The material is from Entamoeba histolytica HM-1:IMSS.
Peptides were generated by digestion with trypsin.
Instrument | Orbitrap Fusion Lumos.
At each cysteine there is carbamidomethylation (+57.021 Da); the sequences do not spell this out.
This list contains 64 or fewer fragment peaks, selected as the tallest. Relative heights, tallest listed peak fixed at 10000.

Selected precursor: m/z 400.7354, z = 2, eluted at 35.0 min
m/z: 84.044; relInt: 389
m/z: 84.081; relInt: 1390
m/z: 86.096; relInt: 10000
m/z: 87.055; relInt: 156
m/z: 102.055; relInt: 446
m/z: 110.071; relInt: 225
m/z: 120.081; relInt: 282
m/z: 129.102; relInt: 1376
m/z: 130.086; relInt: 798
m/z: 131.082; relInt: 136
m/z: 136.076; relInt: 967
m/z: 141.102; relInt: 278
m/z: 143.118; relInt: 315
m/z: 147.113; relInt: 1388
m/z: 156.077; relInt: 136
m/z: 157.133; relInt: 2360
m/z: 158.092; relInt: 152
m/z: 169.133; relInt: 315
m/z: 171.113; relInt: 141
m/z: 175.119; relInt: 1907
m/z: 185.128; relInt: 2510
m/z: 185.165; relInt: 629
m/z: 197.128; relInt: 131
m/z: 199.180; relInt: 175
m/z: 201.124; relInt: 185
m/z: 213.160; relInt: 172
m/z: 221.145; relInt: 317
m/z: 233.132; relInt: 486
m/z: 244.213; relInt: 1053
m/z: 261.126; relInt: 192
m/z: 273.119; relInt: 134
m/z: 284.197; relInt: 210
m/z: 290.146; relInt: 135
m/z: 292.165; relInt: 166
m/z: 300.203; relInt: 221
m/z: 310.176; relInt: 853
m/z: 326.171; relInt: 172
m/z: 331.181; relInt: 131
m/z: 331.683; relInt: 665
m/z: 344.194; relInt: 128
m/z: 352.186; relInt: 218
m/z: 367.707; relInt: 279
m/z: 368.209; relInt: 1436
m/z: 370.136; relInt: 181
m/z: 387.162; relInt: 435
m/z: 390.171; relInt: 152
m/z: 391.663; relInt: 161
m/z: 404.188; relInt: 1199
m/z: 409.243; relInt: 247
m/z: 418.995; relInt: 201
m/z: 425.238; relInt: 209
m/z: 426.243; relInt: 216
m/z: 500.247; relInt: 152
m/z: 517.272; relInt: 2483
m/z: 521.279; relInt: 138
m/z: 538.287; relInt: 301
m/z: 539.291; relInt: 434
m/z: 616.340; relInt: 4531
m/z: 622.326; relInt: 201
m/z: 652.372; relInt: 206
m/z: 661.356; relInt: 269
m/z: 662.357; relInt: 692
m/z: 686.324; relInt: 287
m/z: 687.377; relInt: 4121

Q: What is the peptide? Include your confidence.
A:
* IAVINDR [99%]

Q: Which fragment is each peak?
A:
* 175.119 = y1
* 290.146 = y2
* 404.188 = y3
* 517.272 = y4
* 616.340 = y5
* 687.377 = y6
* 344.194 = y6++
* 185.128 = b2
* 284.197 = b3
* 158.092 = y1-NH3
* 273.119 = y2-NH3
* 387.162 = y3-NH3
* 500.247 = y4-NH3
* 157.133 = a2
* 143.118 = int AV-CO
* 171.113 = int AV
* 185.165 = int VI-CO
* 213.160 = int VI
* 86.096 = imm(L/I)
* 87.055 = imm(N)